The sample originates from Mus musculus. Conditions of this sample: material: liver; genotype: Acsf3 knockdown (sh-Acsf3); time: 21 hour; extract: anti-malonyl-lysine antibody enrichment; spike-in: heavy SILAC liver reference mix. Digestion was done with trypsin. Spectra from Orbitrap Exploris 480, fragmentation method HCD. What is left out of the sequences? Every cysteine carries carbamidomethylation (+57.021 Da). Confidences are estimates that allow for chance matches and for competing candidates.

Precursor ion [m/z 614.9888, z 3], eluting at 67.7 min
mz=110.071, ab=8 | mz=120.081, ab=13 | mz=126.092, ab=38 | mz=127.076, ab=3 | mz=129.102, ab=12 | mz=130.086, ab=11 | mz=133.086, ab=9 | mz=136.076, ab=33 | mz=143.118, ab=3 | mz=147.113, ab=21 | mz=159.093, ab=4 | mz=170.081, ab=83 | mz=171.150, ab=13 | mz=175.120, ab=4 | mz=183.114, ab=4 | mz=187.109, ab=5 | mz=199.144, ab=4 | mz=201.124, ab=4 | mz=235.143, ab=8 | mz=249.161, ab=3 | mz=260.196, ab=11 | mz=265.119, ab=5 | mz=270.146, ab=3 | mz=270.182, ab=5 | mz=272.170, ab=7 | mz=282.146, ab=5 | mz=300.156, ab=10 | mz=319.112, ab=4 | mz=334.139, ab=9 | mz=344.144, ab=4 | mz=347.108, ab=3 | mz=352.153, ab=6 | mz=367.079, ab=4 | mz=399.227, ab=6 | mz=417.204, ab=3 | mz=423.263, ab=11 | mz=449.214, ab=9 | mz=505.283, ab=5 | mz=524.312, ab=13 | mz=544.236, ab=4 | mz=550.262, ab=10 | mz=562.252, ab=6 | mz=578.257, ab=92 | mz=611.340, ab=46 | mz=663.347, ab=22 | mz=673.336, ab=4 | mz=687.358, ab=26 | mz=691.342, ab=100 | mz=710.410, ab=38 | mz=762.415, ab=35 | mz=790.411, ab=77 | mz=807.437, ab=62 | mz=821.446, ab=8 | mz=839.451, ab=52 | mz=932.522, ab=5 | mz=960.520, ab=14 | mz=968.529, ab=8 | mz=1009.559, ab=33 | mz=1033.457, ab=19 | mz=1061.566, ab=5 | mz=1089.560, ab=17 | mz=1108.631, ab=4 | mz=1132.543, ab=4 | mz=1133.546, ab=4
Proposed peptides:
1. RYEEIVK[+86.0004]EVSTYIK | 99%
Modified residues: malonylation on K7 | Elemental formula: C83H131N19O28 | Monoisotopic mass: 1841.9411 Da | Explained intensity: 58% | Bonds covered: 11 of 13 | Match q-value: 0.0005 | Protein match: Elongation factor 1-alpha 1 (Eef1a1, P10126) | Protein positions: 166-179 | Taxon: Mus musculus | Observed mass: 1841.945 Da | Stretches of unproven order: R1-E3
Marked peaks: 129.102 -> y1-H2O+ | 130.086 -> y1-NH3+ | 136.076 -> imm Y | 147.113 -> y1+ | 187.109 -> VS internal | 260.196 -> y2+ | 265.119 -> TY internal | 334.139 -> STY-H2O internal | 344.144 -> K[+86.0004]E internal | 352.153 -> STY internal | 423.263 -> y3+ | 449.214 -> b3+ | 524.312 -> y4+ | 550.262 -> a4+ | 578.257 -> b4+ | 611.340 -> y5+ | 663.347 -> a5+ | 673.336 -> b5-H2O+ | 691.342 -> b5+ | 710.410 -> y6+ | 762.415 -> a6+ | 790.411 -> b6+ | 821.446 -> y7-H2O+ | 839.451 -> y7+ | 1133.546 -> b8+